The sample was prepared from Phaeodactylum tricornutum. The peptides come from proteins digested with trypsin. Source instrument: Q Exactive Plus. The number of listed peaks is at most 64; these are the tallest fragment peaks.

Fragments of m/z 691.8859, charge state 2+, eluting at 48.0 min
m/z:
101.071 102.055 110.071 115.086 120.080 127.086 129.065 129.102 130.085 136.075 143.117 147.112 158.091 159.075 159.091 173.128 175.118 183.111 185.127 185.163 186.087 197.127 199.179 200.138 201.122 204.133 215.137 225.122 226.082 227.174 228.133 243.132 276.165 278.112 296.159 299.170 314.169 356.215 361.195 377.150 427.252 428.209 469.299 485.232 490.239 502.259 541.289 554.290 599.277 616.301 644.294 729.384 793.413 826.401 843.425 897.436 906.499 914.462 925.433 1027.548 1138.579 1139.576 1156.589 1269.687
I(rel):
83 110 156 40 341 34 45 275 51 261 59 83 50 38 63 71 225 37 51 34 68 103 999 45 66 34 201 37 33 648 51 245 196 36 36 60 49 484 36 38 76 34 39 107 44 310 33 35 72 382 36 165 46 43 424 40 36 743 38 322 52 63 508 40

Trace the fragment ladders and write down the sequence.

Precursor neutral mass is 1381.757 Da (m/z 691.8859, charge state 2+).

y series, read from the C-terminus, beginning at water plus a proton (19.018):
y1 175.118: +156.100 = R
y2 276.165: +101.047 = T
y4 502.259: +226.094 = a gap, perhaps E + P
y5 616.301: +114.042 = N
y6 729.384: +113.083 = L/I
y7 843.425: +114.041 = N
y8 914.462: +71.037 = A
y9 1027.548: +113.086 = L/I
y10 1156.589: +129.041 = E
The last y ion falls 226.18 short of MH+, which corresponds to perhaps L/I + L/I

For the b series, read from the N-terminus and start from a proton (1.007):
b2 227.174: +226.167 = perhaps L/I + L/I
b3 356.215: +129.041 = E
b4 469.299: +113.084 = L/I

From these steps alone: (226.167 Da)ELANLN(226.094 Da)TR. L is written for L/I.

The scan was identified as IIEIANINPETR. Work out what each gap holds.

226.167 Da is II, whose residues add up to 226.168.
226.094 Da is PE, whose residues add up to 226.095.
The peptide's calculated mass is 1381.757 Da.

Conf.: 0.99
Identified fragments: 102.055 immonium E | 158.091 y1-NH3 | 175.118 y1 | 185.127 internal-IA | 186.087 internal-AN | 199.179 a2 | 200.138 internal-NI-CO | 215.137 internal-IE-CO | 225.122 internal-IE-H2O | 227.174 b2 | 228.133 internal-NI | 243.132 internal-IE | 276.165 y2 | 296.159 internal-EIA-H2O | 299.170 internal-IAN | 314.169 internal-EIA | 356.215 b3 | 427.252 internal-IEIA | 428.209 internal-EIAN | 469.299 b4 | 485.232 y4-NH3 | 502.259 y4 | 599.277 y5-NH3 | 616.301 y5 | 729.384 y6 | 826.401 y7-NH3 | 843.425 y7 | 897.436 y8-NH3 | 914.462 y8 | 1027.548 y9 | 1138.579 y10-H2O | 1139.576 y10-H2O iso1 | 1156.589 y10